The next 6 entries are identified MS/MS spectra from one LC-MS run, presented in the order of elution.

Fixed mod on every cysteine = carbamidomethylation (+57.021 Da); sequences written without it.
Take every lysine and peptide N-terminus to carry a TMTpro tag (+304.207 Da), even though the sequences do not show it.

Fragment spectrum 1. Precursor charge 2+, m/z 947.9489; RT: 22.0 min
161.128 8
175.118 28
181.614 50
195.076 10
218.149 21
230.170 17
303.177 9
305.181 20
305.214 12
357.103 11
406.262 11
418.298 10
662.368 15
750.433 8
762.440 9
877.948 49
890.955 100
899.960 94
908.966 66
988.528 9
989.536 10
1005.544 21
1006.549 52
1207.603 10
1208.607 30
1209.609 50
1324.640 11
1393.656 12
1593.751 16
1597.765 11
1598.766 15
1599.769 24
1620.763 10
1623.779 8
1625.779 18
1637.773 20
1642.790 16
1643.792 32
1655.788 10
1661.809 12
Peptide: TS(ph)DSDQQAYLVQR
Match probability: 85%
Modifications: phosphorylation on S2 | Monoisotopic mass: 1893.8794 Da | From protein: Optineurin (OPTN, Q96CV9) | Organism: Homo sapiens | Observed mass: 1893.883 Da
Explained peaks:
175.118 y1
303.177 y2
305.214 whole tag
406.262 b1
1005.544 y8
1207.603 y10

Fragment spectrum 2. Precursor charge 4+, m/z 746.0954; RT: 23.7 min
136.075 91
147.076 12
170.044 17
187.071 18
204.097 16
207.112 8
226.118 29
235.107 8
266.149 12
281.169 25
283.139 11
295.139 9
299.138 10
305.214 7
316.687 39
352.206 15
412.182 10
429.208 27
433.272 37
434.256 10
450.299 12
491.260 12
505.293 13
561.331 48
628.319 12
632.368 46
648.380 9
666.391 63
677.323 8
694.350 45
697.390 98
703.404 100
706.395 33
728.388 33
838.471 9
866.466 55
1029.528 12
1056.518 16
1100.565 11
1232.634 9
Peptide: QQAAYYAQTS(ph)PQGM(ox)PQHPPAPQGQ
Match probability: 85%
Also possible: QQAAYYAQT(ph)SPQGM(ox)PQHPPAPQGQ (10%)
Same sequence; the site is what is uncertain.
Modifications: phosphorylation on S10 and oxidation on M14 | Monoisotopic mass: 2980.3500 Da | From protein: Far upstream element-binding protein 1 (FUBP1, Q96AE4) | Organism: Homo sapiens | Observed mass: 2980.352 Da
Explained peaks (best match):
136.075 imm(Y)
147.076 y1
187.071 y2-NH3
204.097 y2
207.112 int(AY-CO)
226.118 int(PQ)
235.107 int(AY)
266.149 int(PPA)
283.139 int(PQG)
305.214 whole tag
412.182 y4-NH3
429.208 y4
433.272 b1
491.260 int(PPAPQ)
561.331 b2
628.319 int(PQHPPA)
632.368 b3
677.323 y7-NH3
694.350 y7
703.404 b4
838.471 a5
866.466 b5
1029.528 b6
1056.518 y10
1100.565 b7

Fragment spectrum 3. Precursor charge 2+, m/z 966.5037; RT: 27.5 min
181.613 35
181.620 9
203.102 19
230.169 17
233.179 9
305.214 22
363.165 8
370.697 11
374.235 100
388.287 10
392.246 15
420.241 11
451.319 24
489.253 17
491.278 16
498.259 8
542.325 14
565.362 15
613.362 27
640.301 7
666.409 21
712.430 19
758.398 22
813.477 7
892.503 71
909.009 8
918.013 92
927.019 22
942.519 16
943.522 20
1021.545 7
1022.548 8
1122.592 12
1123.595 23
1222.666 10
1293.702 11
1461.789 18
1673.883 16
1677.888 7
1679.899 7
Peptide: S(ph)PAAVTEPETNK
Match probability: 99%
Modifications: phosphorylation on S1 | Monoisotopic mass: 1930.9898 Da | From protein: Katanin p60 ATPase-containing subunit A1 (KATNA1, O75449) | Organism: Homo sapiens | Observed mass: 1930.993 Da
Explained peaks:
305.214 whole tag
451.319 y1
542.325 b3-H3PO4
565.362 y2
613.362 b4-H3PO4
640.301 b3
666.409 y3
712.430 b5-H3PO4
813.477 b6-H3PO4
892.503 y5
942.519 b7-H3PO4
1021.545 y6
1022.548 y6 13C
1122.592 y7

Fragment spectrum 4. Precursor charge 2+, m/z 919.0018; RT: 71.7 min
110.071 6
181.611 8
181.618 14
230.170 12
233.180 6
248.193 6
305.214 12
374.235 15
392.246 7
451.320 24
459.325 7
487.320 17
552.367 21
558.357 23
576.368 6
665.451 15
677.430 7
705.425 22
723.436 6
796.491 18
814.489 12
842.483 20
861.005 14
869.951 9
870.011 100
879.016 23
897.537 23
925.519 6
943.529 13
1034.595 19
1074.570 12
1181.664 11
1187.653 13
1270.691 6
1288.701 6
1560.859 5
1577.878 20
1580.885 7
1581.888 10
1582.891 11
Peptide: S(ph)LAFHTMLTK
Match probability: 99%
Modifications: phosphorylation on S1 | Monoisotopic mass: 1835.9866 Da | From protein: Ventricular zone-expressed PH domain-containing protein homolog 1 (VEPH1, Q14D04) | Organism: Homo sapiens | Observed mass: 1835.989 Da
Explained peaks:
110.071 imm(H)
305.214 whole tag
451.320 y1
487.320 b2-H3PO4
552.367 y2
558.357 b3-H3PO4
665.451 y3
705.425 b4-H3PO4
796.491 y4
842.483 b5-H3PO4
870.011 prec-H3PO4++
897.537 y5
943.529 b6-H3PO4
1034.595 y6
1074.570 b7-H3PO4
1181.664 y7
1187.653 b8-H3PO4
1288.701 b9-H3PO4

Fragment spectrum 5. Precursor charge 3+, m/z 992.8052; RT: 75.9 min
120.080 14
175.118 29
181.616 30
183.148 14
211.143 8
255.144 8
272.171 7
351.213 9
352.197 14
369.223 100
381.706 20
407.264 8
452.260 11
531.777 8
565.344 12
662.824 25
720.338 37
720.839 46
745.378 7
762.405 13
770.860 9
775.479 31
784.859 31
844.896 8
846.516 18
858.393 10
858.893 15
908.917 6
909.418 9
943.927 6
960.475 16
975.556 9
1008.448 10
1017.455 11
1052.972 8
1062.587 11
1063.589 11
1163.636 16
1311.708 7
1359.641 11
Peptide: GREDVSNFDDEFTSEAPILT(ph)PPR
Match probability: 99%
Modifications: phosphorylation on T20 | Monoisotopic mass: 2975.3875 Da | From protein: Serine/threonine-protein kinase N2 (PKN2, Q16513) | Organism: Homo sapiens | Observed mass: 2975.394 Da
Explained peaks:
120.080 imm(F)
175.118 y1
183.148 int(PI-CO)
211.143 int(PI)
255.144 y2-NH3
272.171 y2
351.213 y3-H2O
352.197 y3-NH3
369.223 y3
381.706 b4++
452.260 y4-H3PO4
531.777 b7++
565.344 y5-H3PO4
662.824 b9++
720.338 b10++
720.839 b10++ 13C
745.378 b4-NH3
762.405 b4
775.479 y7-H3PO4
784.859 b11++
846.516 y8-H3PO4
858.393 b12++
858.893 b12++ 13C
908.917 b13++
909.418 b13++ 13C
943.927 b14-NH3++
975.556 y9-H3PO4
1008.448 b15-NH3++
1062.587 y10-H3PO4
1063.589 y10-H3PO4 13C
1163.636 y11-H3PO4

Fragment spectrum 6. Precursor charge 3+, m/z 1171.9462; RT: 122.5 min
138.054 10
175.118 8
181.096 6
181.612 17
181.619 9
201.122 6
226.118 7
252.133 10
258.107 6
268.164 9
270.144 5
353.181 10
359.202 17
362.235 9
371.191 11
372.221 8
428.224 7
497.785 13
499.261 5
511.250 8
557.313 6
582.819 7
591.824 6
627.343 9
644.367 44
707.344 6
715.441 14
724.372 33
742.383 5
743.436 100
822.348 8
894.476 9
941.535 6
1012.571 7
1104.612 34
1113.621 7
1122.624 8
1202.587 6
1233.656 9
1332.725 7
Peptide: GPGQVPTATSALSLELQEVEPLGLPQAS(ph)PSR
Match probability: 99%
Modifications: phosphorylation on S28 | Monoisotopic mass: 3512.8088 Da | From protein: Enhancer of mRNA-decapping protein 4 (EDC4, Q6P2E9) | Organism: Homo sapiens | Observed mass: 3512.817 Da
Explained peaks:
175.118 y1
201.122 int(LS)
226.118 int(PQ)
252.133 int(PTA-H2O)
258.107 int(QE)
268.164 int(PLG)
270.144 int(PTA)
353.181 int(ELQ-H2O)
359.202 y3
362.235 b1
371.191 int(ELQ)
428.224 y4-H3PO4
499.261 y5-H3PO4
627.343 b4-NH3
644.367 b4
707.344 y13-NH3++
715.441 a5
724.372 y7-H3PO4
743.436 b5
822.348 y7
894.476 y9-H3PO4
941.535 b7
1012.571 b8
1104.612 y11-H3PO4
1113.621 b9
1202.587 y11
1233.656 y12-H3PO4
1332.725 y13-H3PO4

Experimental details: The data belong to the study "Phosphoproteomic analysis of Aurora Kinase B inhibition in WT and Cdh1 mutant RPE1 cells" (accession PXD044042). organism=Homo sapiens. Sample details: strain: RPE1; material: cells; tmt mix: wild type and Cdh1 mutant, barasertib and untreated. The enzyme used for digestion was trypsin. Measured on Orbitrap Eclipse (HCD).